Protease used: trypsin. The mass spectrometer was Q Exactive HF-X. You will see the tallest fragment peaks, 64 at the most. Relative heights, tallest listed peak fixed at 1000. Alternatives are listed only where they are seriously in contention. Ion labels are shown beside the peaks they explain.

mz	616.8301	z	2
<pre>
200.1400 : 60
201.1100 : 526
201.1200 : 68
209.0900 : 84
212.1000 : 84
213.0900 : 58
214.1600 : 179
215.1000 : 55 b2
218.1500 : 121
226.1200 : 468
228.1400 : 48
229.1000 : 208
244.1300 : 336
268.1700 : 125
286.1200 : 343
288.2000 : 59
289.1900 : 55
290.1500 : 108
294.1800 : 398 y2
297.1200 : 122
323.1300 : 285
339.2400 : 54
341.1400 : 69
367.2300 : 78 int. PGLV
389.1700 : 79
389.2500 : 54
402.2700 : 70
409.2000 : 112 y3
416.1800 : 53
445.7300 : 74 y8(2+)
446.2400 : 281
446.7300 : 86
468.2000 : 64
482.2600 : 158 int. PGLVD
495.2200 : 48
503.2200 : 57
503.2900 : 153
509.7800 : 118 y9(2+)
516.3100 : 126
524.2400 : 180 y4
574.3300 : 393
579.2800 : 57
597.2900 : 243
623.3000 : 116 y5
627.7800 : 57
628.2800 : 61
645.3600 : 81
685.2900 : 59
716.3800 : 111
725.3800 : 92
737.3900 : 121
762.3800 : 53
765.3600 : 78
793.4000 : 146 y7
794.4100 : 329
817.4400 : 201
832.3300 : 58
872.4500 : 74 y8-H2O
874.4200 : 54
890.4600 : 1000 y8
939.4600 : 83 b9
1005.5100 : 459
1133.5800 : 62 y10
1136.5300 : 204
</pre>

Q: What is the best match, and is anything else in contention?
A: VDKPGLVDDFK (confidence 99%)